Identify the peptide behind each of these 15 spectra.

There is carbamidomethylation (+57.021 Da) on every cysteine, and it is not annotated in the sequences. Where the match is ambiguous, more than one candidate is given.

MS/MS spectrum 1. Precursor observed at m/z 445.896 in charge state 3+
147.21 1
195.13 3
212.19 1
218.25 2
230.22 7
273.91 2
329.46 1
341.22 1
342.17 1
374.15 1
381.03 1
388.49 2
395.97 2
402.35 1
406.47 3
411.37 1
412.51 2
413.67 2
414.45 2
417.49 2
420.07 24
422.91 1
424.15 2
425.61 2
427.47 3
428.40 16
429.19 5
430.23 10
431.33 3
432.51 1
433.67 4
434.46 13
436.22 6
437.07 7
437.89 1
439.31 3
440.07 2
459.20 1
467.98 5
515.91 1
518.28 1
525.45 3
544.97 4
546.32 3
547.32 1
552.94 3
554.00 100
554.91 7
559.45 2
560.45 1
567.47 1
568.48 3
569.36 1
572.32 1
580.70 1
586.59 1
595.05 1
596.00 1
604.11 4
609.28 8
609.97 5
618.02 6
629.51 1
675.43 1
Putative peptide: TQGDTSAESAIKK
ID confidence: 0.99
Molecular formula: C54H94N16O23; Monoisotopic mass: 1334.6678 Da; Cleavages seen: 6 of 12; Order not shown by the fragments: T5-E8, A10-K13
Annotation:
* 554.00 = y_11++
* 430.23 = b_9-H2O++
* 609.28 = y_12-NH3++ or y_12-H2O++
* 618.02 = y_12++
* 467.98 = y_9++
* 546.32 = y_5
* 439.31 = b_9++
* 525.45 = y_10++
* 547.32 = y_5 13C

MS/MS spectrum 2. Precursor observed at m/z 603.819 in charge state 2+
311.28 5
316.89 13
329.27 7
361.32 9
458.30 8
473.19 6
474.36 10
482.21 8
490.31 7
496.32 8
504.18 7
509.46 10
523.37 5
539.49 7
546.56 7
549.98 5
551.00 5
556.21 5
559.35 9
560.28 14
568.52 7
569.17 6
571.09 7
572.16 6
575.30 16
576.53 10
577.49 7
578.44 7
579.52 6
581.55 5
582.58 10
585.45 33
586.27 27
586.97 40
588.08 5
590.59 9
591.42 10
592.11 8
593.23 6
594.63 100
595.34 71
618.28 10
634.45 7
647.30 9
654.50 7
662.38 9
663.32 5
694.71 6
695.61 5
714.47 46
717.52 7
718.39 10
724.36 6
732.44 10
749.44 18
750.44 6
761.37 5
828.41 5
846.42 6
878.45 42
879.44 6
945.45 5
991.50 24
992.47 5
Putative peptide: NTIESSTIVSR
ID confidence: 0.99
Molecular formula: C49H87N15O20; Monoisotopic mass: 1205.6252 Da; Cleavages seen: 8 of 10; Order not shown by the fragments: N1-T2, S10-R11
Annotation:
* 594.63 = parent-H2O++
* 878.45 = y_8
* 991.50 = y_9
* 749.44 = y_7
* 575.30 = y_5
* 474.36 = y_4
* 732.44 = y_7-NH3
* 361.32 = y_3
* 662.38 = y_6
* 496.32 = y_9++
* 458.30 = b_4
* 329.27 = b_3
* 879.44 = y_8 13C
* 846.42 = b_8
* 750.44 = y_7 13C
* 311.28 = b_3-H2O
* 992.47 = y_9 13C
* 945.45 = b_9
* 828.41 = b_8-H2O

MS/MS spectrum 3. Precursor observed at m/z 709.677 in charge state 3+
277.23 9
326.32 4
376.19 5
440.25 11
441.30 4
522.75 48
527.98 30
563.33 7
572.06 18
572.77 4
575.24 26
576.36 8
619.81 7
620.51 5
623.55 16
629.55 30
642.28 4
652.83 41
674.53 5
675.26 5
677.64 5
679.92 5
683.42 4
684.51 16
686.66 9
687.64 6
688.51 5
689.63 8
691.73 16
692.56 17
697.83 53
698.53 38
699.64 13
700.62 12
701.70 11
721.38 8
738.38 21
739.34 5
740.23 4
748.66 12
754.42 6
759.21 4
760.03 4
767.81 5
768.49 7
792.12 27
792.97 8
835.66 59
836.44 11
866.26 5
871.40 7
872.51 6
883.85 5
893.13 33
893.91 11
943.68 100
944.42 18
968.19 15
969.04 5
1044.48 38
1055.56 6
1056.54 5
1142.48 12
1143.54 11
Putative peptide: QITDSSQELASTKYPSTDR
ID confidence: 0.99
Molecular formula: C88H143N25O36; Monoisotopic mass: 2126.0128 Da; Cleavages seen: 11 of 18; Order not shown by the fragments: Q1-I2, S11-K13, P15-R19
Annotation:
* 943.68 = y_17++
* 835.66 = y_15++
* 893.13 = y_16++
* 629.55 = y_17+++
* 527.98 = y_9++
* 792.12 = y_14++
* 575.24 = y_5
* 738.38 = y_6
* 572.06 = b_11-H2O++
* 684.51 = y_12++
* 968.19 = b_18-H2O++
* 1142.48 = b_11-H2O
* 748.66 = y_13++
* 1143.54 = b_11-H2O 13C
* 440.25 = b_4-H2O
* 721.38 = y_6-NH3
* 576.36 = y_5 13C
* 563.33 = y_10++
* 619.81 = y_11++
* 871.40 = b_8-H2O
* 1055.56 = b_10-H2O
* 739.34 = y_6 13C

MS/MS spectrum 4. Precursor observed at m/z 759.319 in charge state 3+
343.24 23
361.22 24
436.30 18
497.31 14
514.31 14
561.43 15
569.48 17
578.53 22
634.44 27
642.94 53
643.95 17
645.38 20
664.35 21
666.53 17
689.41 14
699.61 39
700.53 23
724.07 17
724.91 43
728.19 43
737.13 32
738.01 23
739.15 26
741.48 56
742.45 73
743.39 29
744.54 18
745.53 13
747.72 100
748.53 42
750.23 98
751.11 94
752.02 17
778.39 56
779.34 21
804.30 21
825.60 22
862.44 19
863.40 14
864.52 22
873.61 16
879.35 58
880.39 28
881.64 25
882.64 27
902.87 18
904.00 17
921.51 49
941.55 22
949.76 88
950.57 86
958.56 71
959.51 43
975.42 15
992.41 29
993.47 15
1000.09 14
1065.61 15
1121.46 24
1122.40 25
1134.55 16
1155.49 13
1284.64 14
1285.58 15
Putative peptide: CTVPACDPGYYLTNNNCEK
ID confidence: 0.99
Molecular formula: C94H142N26O34S3; Monoisotopic mass: 2274.9344 Da; Cleavages seen: 10 of 18; Order not shown by the fragments: C1-V3, P4-C6, P8-Y10, C17-E18
Annotation:
* 750.23 = b_13++
* 958.56 = y_16++
* 879.35 = y_7
* 778.39 = y_6
* 642.94 = b_11++
* 699.61 = b_12++
* 737.13 = y_12++
* 992.41 = y_8
* 880.39 = y_7 13C
* 361.22 = b_3
* 1121.46 = b_10
* 343.24 = b_3-H2O
* 578.53 = y_9++
* 804.30 = b_7
* 779.34 = y_6 13C
* 664.35 = y_5
* 862.44 = y_7-NH3
* 436.30 = y_3
* 561.43 = b_10++
* 993.47 = y_8 13C
* 975.42 = y_8-NH3
* 1065.61 = b_18++
* 689.41 = b_6
* 1284.64 = b_11
* 1155.49 = y_9

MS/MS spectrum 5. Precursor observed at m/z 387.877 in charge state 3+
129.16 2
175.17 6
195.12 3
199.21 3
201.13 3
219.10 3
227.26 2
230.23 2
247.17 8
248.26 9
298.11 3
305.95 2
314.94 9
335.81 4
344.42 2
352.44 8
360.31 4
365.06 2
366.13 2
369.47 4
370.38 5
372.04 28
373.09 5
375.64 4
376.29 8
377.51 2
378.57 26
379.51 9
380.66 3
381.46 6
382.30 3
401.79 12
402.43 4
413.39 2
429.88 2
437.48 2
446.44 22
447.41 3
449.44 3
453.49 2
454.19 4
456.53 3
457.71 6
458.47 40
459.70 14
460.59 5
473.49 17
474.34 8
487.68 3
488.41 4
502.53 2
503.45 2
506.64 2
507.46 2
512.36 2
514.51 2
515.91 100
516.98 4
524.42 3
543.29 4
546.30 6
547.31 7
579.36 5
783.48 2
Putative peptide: MDIVTKPETK
ID confidence: 0.99
Molecular formula: C50H88N12O17S; Monoisotopic mass: 1160.6111 Da; Cleavages seen: 5 of 9; Order not shown by the fragments: T5-E8, T9-K10
Annotation:
* 515.91 = y_9++
* 458.47 = y_8++
* 401.79 = y_7++
* 248.26 = y_2
* 352.44 = y_6++
* 247.17 = b_2

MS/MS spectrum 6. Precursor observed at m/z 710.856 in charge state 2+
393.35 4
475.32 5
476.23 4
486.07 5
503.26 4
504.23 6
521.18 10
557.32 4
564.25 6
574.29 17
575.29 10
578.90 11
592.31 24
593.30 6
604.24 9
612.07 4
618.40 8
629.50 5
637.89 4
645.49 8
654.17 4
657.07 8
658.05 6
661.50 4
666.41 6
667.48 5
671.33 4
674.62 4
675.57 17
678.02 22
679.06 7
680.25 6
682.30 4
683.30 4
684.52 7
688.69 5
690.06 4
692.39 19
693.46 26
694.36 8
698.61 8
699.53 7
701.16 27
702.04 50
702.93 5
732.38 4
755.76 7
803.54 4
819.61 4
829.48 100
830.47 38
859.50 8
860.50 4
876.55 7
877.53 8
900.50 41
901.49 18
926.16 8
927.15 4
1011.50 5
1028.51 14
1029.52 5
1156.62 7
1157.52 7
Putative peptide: YTGAQAPGAEGGITK
ID confidence: 0.99
Molecular formula: C61H97N17O22; Monoisotopic mass: 1419.6994 Da; Cleavages seen: 8 of 14; Order not shown by the fragments: Y1-T2, G3-A4, G11-K15
Annotation:
* 829.48 = y_9
* 702.04 = parent-H2O++
* 900.50 = y_10
* 830.47 = y_9 13C
* 592.31 = b_6
* 901.49 = y_10 13C
* 675.57 = y_7
* 574.29 = b_6-H2O
* 1028.51 = y_11
* 578.90 = y_13++
* 521.18 = b_5
* 604.24 = y_6
* 504.23 = b_5-NH3
* 593.30 = b_6 13C
* 564.25 = a_6
* 1029.52 = y_11 13C
* 475.32 = y_5
* 1011.50 = y_11-NH3
* 732.38 = y_8
* 671.33 = b_7-H2O
* 503.26 = b_5-H2O

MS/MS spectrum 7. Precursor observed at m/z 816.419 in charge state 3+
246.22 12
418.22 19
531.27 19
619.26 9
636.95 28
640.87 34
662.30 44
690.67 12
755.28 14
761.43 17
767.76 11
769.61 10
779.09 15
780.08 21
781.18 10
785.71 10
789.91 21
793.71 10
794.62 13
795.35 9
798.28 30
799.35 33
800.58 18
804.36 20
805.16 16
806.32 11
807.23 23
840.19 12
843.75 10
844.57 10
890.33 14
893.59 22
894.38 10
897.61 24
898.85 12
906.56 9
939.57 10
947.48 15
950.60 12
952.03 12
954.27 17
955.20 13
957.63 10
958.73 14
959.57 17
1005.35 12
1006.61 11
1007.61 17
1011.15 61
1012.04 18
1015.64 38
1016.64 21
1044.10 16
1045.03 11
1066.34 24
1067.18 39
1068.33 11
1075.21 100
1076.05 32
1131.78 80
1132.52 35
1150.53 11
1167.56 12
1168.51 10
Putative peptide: NALQNLDWLVKFDEVMIGDAR
ID confidence: 0.99
Molecular formula: C109H171N29O33S; Monoisotopic mass: 2446.2315 Da; Cleavages seen: 16 of 20; Order not shown by the fragments: N1-A2, W8-L9, K11-F12, A20-R21
Annotation:
* 1075.21 = y_18++
* 1131.78 = y_19++
* 1011.15 = y_17++
* 662.30 = y_6
* 1015.64 = b_17++
* 640.87 = y_11++
* 897.61 = y_15++
* 893.59 = b_15++
* 531.27 = y_5
* 418.22 = y_4
* 761.43 = y_7
* 954.27 = y_16++
* 1044.10 = b_18++
* 890.33 = y_8
* 1167.56 = b_10 or y_20++
* 690.67 = y_12++
* 1005.35 = y_9
* 840.19 = y_14++
* 246.22 = y_2

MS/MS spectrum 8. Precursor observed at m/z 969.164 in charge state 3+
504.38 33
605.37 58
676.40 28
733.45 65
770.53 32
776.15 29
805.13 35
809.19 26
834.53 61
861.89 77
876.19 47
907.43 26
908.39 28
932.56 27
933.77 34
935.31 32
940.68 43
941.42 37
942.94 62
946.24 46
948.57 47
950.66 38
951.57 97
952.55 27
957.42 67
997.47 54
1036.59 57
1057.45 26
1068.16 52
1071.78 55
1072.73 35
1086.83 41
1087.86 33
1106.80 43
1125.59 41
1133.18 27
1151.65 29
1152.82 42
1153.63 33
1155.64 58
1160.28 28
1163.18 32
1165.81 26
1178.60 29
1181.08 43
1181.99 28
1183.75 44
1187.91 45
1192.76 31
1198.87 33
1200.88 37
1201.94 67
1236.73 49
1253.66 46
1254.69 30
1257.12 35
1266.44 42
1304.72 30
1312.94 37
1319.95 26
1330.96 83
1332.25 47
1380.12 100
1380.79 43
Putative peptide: VQAVLNESQTILQDIQQYTGATEDIK
ID confidence: 0.90
Molecular formula: C125H205N33O46; Monoisotopic mass: 2904.4716 Da; Cleavages seen: 12 of 25; Order not shown by the fragments: V1-I11, L12-D14, D24-I25
Annotation:
* 1380.12 = b_25++
* 951.57 = b_9-H2O
* 861.89 = y_15++
* 1201.94 = b_22++
* 733.45 = y_7
* 834.53 = y_8
* 605.37 = y_5
* 1036.59 = b_18++
* 997.47 = y_9
* 1253.66 = y_11
* 1183.75 = b_11
* 1266.44 = b_23++
* 1125.59 = y_10
* 504.38 = y_4
* 770.53 = b_14++
* 676.40 = y_6

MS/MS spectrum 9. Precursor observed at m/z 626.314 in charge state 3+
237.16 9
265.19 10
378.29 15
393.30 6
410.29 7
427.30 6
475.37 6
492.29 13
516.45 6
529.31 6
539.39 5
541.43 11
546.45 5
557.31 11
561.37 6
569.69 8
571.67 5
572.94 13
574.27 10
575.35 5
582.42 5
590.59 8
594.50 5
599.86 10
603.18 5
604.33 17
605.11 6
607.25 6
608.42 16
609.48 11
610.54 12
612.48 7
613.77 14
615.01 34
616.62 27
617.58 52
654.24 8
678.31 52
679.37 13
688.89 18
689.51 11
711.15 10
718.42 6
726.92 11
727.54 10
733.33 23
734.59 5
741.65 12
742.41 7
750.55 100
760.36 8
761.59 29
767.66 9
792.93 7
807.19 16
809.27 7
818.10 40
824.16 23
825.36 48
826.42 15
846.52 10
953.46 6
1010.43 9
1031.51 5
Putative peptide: TYIPENGQQLEESIQK
ID confidence: 0.90
Molecular formula: C81H129N21O30; Monoisotopic mass: 1875.9214 Da; Cleavages seen: 5 of 15; Order not shown by the fragments: T1-Y2, P4-N6, G7-Q9, E11-K16
Annotation:
* 750.55 = y_13++
* 733.33 = y_6
* 604.33 = y_5 or b_5
* 807.19 = y_14++
* 378.29 = b_3
* 572.94 = b_10++
* 265.19 = b_2
* 846.52 = y_7
* 237.16 = a_2
* 792.93 = b_14-H2O++
* 516.45 = b_9++
* 718.42 = b_6
* 1031.51 = b_9

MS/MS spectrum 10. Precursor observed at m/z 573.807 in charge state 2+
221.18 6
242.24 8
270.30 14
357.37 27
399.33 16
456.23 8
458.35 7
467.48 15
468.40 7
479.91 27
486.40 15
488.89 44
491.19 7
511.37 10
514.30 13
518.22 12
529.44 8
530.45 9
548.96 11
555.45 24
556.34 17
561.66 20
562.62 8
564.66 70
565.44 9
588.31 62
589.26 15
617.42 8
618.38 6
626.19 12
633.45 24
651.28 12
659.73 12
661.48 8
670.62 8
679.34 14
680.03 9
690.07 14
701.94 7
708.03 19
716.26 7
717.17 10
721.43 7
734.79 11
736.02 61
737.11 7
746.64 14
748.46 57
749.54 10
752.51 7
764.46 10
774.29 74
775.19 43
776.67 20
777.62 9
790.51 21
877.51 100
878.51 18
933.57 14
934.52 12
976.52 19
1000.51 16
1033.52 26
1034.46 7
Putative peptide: LGVEDFEPIK
ID confidence: 0.99
Molecular formula: C53H83N11O17; Monoisotopic mass: 1145.5968 Da; Cleavages seen: 8 of 9; Order not shown by the fragments: P8-I9
Annotation:
* 877.51 = y_7
* 564.66 = parent-H2O++
* 748.46 = y_6
* 488.89 = y_8++
* 357.37 = y_3
* 1033.52 = y_9
* 633.45 = y_5
* 790.51 = b_7
* 976.52 = y_8
* 878.51 = y_7 13C
* 399.33 = b_4
* 1000.51 = b_9
* 486.40 = y_4
* 270.30 = b_3
* 514.30 = b_5
* 749.54 = y_6 13C
* 242.24 = a_3 or y_2-H2O
* 661.48 = b_6
* 1034.46 = y_9 13C

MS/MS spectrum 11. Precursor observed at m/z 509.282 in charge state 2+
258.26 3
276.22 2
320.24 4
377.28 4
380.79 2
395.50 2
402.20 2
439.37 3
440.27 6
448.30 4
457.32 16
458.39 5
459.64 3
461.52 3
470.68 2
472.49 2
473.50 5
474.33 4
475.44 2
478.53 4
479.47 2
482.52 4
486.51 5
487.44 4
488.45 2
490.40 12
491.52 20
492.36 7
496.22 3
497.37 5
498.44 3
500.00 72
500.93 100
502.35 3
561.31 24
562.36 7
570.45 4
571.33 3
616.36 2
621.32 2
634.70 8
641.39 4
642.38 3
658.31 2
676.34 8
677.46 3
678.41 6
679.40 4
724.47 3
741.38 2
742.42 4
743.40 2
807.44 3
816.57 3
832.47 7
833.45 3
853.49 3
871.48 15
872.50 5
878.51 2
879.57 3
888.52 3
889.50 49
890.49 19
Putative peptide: KGGVDLATEK
ID confidence: 0.99
Molecular formula: C43H76N12O16; Monoisotopic mass: 1016.5502 Da; Cleavages seen: 8 of 9; Order not shown by the fragments: G3-V4
Annotation:
* 500.00 = parent-H2O++
* 889.50 = y_9
* 561.31 = y_5
* 890.49 = y_9 13C
* 457.32 = b_5
* 871.48 = b_9
* 676.34 = y_6
* 562.36 = y_5 13C
* 832.47 = y_8
* 440.27 = b_5-NH3
* 458.39 = b_5 13C
* 448.30 = y_4
* 377.28 = y_3
* 742.42 = b_8
* 641.39 = b_7
* 570.45 = b_6
* 677.46 = y_6 13C
* 833.45 = y_8 13C
* 853.49 = b_9-H2O
* 724.47 = b_8-H2O
* 276.22 = y_2
* 743.40 = b_8 13C

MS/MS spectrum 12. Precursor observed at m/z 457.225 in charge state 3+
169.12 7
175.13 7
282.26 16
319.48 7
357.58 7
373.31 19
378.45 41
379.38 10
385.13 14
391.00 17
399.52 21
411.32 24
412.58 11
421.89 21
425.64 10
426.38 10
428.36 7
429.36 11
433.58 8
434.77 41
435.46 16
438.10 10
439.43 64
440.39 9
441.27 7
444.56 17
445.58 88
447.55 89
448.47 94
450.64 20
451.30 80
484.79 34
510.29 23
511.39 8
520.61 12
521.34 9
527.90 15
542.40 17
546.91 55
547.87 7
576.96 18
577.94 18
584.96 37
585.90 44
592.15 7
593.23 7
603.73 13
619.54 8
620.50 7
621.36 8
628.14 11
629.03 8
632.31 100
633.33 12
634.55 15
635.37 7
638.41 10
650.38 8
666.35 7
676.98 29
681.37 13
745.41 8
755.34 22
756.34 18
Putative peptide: QASDGSWQVVHR
ID confidence: 0.99
Molecular formula: C58H88N20O19; Monoisotopic mass: 1368.6535 Da; Cleavages seen: 7 of 11; Order not shown by the fragments: Q1-A2, G5-W7, V10-H11
Annotation:
* 451.30 = parent-H2O+++
* 585.90 = y_10++
* 484.79 = y_8++
* 411.32 = y_3
* 510.29 = y_4
* 542.40 = y_9++
* 385.13 = b_4-NH3 or y_10-H2O+++
* 638.41 = y_5
* 511.39 = y_4 13C
* 621.36 = y_11++ or y_5-NH3
* 175.13 = y_1
* 357.58 = b_7-H2O++

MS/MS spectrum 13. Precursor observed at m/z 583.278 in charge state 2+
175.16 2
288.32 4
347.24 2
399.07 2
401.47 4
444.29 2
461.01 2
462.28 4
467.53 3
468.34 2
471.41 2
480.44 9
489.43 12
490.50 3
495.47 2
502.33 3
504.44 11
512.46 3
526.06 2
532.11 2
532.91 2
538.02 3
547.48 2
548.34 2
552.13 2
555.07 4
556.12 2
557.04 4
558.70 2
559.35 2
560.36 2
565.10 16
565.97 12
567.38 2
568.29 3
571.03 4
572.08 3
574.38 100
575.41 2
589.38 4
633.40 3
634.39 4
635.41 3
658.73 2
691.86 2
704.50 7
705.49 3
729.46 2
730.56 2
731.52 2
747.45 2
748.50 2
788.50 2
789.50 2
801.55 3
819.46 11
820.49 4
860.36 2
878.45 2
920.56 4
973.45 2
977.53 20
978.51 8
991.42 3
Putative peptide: GMGTDDSTLIR
ID confidence: 0.99
Molecular formula: C46H80N14O19S; Monoisotopic mass: 1164.5445 Da; Cleavages seen: 9 of 10; Order not shown by the fragments: G1-M2
Annotation:
* 574.38 = parent-H2O++
* 977.53 = y_9
* 489.43 = y_9++
* 819.46 = y_7
* 480.44 = y_9-H2O++
* 978.51 = y_9 13C
* 704.50 = y_6
* 589.38 = y_5
* 820.49 = y_7 13C
* 401.47 = y_3
* 920.56 = y_8
* 462.28 = b_5
* 288.32 = y_2
* 991.42 = b_10
* 705.49 = y_6 13C
* 502.33 = y_4
* 801.55 = y_7-H2O
* 347.24 = b_4
* 973.45 = b_10-H2O
* 860.36 = b_9-H2O
* 559.35 = b_6-H2O
* 175.16 = y_1
* 878.45 = b_9

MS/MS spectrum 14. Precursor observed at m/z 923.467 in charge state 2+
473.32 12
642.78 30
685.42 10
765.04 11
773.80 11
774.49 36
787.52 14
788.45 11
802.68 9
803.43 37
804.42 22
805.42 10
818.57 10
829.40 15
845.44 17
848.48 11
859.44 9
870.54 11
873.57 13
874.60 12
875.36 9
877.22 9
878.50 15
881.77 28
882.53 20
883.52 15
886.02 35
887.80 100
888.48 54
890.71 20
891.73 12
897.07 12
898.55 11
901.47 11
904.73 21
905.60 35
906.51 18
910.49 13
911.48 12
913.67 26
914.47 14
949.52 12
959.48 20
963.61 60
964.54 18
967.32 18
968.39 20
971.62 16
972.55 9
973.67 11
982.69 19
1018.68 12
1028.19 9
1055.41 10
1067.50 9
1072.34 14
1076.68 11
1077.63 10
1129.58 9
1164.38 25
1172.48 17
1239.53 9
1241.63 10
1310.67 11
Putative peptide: GENIFLNVNAPLQM[+15.9949]GGR
ID confidence: 0.90
Molecular formula: C79H128N24O25S; Monoisotopic mass: 1844.9203 Da; Cleavages seen: 4 of 16; Order not shown by the fragments: G1-L6, N7-V8, P11-R17
Annotation:
* 774.49 = y_7
* 886.02 = y_16-H2O++
* 959.48 = y_9
* 845.44 = y_8
* 1172.48 = y_11
* 870.54 = b_8-NH3

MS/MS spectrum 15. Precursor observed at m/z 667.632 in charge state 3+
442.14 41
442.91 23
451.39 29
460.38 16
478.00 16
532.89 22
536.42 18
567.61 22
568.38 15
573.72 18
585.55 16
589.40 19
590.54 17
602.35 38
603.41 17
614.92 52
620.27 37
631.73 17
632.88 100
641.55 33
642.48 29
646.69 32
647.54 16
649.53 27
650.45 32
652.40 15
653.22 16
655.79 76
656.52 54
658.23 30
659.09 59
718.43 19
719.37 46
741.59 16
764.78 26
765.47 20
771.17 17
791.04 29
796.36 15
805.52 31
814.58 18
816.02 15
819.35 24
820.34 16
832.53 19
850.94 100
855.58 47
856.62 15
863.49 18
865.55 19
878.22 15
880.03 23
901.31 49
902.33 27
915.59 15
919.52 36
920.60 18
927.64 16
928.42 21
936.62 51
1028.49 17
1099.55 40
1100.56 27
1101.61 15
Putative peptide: NNYPSEETFSLDNDVEK
ID confidence: 0.90
Molecular formula: C85H125N21O35; Monoisotopic mass: 1999.8647 Da; Cleavages seen: 5 of 16; Order not shown by the fragments: N1-Y3, P4-F9, D12-V15, E16-K17
Annotation:
* 632.88 = b_11-H2O++
* 719.37 = y_6
* 919.52 = y_8
* 805.52 = y_14++
* 832.53 = y_7
* 863.49 = b_15++
* 920.60 = y_8 13C
* 585.55 = b_10++
* 460.38 = y_8++

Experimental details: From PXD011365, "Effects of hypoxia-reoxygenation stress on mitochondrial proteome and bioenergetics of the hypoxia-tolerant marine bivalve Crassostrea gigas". Organism of origin: Magallana gigas. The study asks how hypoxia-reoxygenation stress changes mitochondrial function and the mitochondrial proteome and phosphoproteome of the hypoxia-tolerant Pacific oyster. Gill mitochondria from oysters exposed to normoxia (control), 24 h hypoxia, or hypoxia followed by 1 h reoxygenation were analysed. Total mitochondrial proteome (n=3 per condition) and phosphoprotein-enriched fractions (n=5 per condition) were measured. Peptides were produced with trypsin as the protease. Fragment m/z values are accurate only to about 0.5.